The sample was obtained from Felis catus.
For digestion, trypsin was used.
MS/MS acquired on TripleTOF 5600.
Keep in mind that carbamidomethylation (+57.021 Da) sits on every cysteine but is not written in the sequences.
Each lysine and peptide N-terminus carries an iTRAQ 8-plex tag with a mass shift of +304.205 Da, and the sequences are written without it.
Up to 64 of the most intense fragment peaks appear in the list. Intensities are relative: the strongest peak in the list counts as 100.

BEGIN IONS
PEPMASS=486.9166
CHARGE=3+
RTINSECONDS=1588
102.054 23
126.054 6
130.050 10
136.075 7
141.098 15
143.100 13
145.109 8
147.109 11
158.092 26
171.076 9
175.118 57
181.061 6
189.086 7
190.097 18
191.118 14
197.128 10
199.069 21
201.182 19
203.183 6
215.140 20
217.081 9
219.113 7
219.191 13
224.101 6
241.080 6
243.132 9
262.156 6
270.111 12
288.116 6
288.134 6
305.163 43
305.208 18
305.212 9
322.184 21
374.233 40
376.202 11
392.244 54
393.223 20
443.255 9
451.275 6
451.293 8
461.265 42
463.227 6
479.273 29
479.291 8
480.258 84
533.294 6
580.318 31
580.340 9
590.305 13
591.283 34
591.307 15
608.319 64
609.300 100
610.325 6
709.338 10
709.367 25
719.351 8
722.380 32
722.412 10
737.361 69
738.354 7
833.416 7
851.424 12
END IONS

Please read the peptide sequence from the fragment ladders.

From precursor m/z 486.9166 and charge 3+, the neutral mass comes to 1457.728 Da.

Beginning at water plus a proton (19.018), read the y ions from the C-terminus:
y1 175.118: +156.100 = R
y2 322.184: +147.066 = F
y3 393.223: +71.039 = A
y4 480.258: +87.035 = S
y5 609.300: +129.042 = E
y6 722.380: +113.080 = L/I
y7 851.424: +129.044 = E
Interval from the last y ion to the full peptide (MH+): 607.31 = residues not identified by this step

b ladder (N-terminus first), start = proton (1.007):
b1 392.244: +391.237 = S with the terminal +304.21
b2 479.273: +87.029 = S
b3 608.319: +129.046 = E
b4 737.361: +129.042 = E

matched_peptide = SSEEIESAFR; calculated_mass = 1457.730 Da. Telling L from I takes more than these masses.

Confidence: confident, 99%
Assigned peaks:
| m/z | ion |
|---|---|
| 175.118 | y1 |
| 322.184 | y2 |
| 393.223 | y3 |
| 480.258 | y4 |
| 609.300 | y5 |
| 722.380 | y6 |
| 851.424 | y7 |
| 392.244 | b1 |
| 479.273 | b2 |
| 608.319 | b3 |
| 737.361 | b4 |
| 158.092 | y1-17 |
| 305.163 | y2-17 |
| 376.202 | y3-17 |
| 463.227 | y4-17 |
| 591.283 | y5-18 |
| 833.416 | y7-18 |
| 461.265 | b2-18 |
| 590.305 | b3-18 |
| 719.351 | b4-18 |
| 451.275 | a2 |
| 580.318 | a3 |
| 709.367 | a4 |
| 189.086 | internal-SE-28 |
| 191.118 | internal-AF-28 |
| 199.069 | internal-SE-18 |
| 215.140 | internal-EI-28 |
| 217.081 | internal-SE |
| 219.113 | internal-AF |
| 243.132 | internal-EI |
| 288.116 | internal-ESA |
| 102.054 | Imm-E |
| 305.212 | whole tag |